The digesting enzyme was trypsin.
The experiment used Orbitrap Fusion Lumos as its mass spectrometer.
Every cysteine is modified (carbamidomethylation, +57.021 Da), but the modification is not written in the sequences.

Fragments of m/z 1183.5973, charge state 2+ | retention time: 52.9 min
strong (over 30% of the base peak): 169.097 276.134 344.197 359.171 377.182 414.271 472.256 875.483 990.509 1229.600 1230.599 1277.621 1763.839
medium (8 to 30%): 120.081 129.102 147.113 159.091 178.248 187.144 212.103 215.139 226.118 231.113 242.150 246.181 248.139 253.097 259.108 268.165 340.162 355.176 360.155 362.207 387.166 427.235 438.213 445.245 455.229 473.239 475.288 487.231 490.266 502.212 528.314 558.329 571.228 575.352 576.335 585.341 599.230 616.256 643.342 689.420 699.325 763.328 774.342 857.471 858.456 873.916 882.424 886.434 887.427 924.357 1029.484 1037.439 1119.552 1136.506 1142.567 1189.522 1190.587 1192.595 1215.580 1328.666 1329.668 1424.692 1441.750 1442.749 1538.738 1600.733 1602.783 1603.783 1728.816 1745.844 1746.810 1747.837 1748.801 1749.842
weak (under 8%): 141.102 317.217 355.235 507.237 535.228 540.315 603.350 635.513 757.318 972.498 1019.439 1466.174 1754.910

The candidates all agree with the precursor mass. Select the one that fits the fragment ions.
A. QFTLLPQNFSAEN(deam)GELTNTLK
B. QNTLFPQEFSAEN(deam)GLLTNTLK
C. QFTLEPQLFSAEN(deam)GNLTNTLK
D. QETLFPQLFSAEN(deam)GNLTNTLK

A = QFTLLPQNFSAEN(deam)GELTNTLK. Matches among the b and y ions: 17 for A, 5 for B, 8 for C and 5 for D.

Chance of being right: 0.99
What each peak is:
120.081	immonium F
129.102	y1-H2O+
147.113	y1+
187.144	internal-TL-CO
215.139	internal-TL
226.118	internal-PQ
248.139	a2+
259.108	b2-NH3+
276.134	b2+
340.162	internal-PQN
344.197	internal-FTL-H2O
359.171	b3-H2O+
360.155	b3-NH3+
362.207	internal-FTL
377.182	b3+
472.256	b4-H2O+
473.239	b4-NH3+
475.288	y4+
487.231	internal-PQNF
490.266	b4+
558.329	y5-H2O+
575.352	a5+
576.335	y5+
585.341	b5-H2O+
603.350	b5+
689.420	y6+
857.471	y8-H2O+
858.456	y8-NH3+
873.916	y16-NH3++
875.483	y8+
882.424	y16++
972.498	y9-H2O+
990.509	y9+
1119.552	y10+
1190.587	y11+
1277.621	y12+
1424.692	y13+
1538.738	y14+
1745.844	y16-H2O+
1746.810	y16-NH3+
1763.839	y16+